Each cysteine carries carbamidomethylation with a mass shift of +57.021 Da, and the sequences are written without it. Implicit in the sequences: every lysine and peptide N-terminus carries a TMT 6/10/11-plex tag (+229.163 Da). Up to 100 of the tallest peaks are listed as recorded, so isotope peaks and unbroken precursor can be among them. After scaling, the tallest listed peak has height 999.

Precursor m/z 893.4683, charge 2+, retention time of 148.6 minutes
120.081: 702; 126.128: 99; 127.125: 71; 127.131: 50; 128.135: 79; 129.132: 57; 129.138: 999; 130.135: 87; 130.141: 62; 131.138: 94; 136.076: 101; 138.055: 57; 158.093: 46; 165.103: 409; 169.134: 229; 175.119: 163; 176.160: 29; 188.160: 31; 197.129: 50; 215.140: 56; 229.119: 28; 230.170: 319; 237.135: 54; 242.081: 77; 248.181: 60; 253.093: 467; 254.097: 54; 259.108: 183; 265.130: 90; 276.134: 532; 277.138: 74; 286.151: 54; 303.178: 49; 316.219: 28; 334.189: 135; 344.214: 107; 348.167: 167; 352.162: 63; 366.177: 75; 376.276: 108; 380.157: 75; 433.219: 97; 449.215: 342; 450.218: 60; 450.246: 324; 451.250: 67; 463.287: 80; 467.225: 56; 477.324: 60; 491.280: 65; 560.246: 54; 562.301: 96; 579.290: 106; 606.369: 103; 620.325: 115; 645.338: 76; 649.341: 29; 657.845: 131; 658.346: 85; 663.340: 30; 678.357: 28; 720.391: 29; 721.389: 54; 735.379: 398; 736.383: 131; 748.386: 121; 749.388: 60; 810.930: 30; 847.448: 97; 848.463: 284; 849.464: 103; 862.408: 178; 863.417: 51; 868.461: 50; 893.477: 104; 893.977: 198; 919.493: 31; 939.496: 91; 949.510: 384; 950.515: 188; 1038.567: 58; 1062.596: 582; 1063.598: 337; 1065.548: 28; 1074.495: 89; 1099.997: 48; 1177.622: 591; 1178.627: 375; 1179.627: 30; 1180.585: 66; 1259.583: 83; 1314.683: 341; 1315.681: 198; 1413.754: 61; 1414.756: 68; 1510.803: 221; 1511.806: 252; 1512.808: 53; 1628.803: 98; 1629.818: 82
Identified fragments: 376.28: y1 +K; 477.32: y2 +T; 606.37: y3 +E; 721.39: y4 +D; 868.46: y5 +F; 939.50: y6 +A; 1038.57: y7 +V; 344.21: b1 +N; 491.28: b2 +F; 620.33: b3 +E; 748.39: b4 +Q; 847.45: b5 +V; 1065.55: b7 +AF; 1180.59: b8 +D; 316.22: a1; 463.29: a2; 720.39: a4; 893.48: precursor++; 120.08: imm F; 230.17: tag ion; 126.13: reporter ion; 127.13: reporter ion; 127.13: reporter ion; 128.14: reporter ion; 129.13: reporter ion; 129.14: reporter ion; 130.14: reporter ion; 130.14: reporter ion; 131.14: reporter ion; 749.39: b4 iso1; 893.98: precursor++ iso1
Leading candidate: NFEQVAFDETK (90%)
Matched intensity: 29%; From protein: Protein disulfide-isomerase A2 (PDIA2, Q13087); Position in protein: 397-407; Protein's organism: Homo sapiens

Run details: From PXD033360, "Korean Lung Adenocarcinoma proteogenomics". The sample comes from Homo sapiens. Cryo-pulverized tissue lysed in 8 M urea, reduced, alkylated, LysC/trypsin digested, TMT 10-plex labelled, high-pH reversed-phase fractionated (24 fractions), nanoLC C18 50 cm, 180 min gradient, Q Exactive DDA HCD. Experimental condition: material: lung tissue; clinical group: never-smoker lung adenocarcinoma without EGFR or ALK alteration; extract: tryptic peptides, high-pH reversed-phase fraction, global proteome; fraction: 8. The protease here was trypsin. Peptides were fragmented with HCD and the spectra were recorded on Q Exactive.